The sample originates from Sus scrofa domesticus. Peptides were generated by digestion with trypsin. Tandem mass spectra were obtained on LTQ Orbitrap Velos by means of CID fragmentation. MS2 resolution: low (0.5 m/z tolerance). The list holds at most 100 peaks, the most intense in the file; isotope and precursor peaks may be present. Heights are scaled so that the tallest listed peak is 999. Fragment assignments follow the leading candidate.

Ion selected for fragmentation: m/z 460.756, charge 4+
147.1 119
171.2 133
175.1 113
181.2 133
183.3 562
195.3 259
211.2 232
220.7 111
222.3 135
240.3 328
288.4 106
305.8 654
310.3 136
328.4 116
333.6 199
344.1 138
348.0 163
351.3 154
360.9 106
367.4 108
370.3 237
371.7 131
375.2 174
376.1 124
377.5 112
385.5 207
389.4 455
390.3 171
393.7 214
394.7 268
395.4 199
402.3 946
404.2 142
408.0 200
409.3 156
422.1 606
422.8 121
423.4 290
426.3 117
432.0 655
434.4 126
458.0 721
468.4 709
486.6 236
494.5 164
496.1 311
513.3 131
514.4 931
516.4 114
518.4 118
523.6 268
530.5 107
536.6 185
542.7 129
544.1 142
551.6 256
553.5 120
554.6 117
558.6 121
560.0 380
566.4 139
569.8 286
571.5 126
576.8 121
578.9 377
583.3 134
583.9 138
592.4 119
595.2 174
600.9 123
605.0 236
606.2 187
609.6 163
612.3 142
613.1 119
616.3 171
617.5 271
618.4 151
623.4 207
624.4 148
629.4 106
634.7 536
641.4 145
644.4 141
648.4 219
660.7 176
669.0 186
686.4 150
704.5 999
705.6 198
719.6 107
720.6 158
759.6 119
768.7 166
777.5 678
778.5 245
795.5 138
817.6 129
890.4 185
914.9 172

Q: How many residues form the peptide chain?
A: 17 residues in total.

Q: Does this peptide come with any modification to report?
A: No, nothing to report.

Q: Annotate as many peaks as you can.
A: y1 = 147.1 | y4 = 402.3 | y5 = 530.5 | y6 = 617.5 | y7 = 704.5 | y8 = 817.6 | y8 2+ = 409.3 | y9 2+ = 458.0 | y9 3+ = 305.8 | y10 2+ = 514.4 | y11 2+ = 578.9 | b14 2+ = 768.7 | b2-H2O = 240.3 | b4-H2O = 468.4 | y7 M+1 = 705.6

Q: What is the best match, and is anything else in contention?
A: {"EKEVPTEIPLSSKPSAK": "near certain, 99%"}

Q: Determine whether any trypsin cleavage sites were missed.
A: Uncut after K2; total 1.

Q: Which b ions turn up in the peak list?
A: b14.

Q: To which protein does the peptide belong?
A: Rho guanine nucleotide exchange factor 7 isoform e (A0A480W894), residues 863 to 879; it is shared, with other genes numbering 5.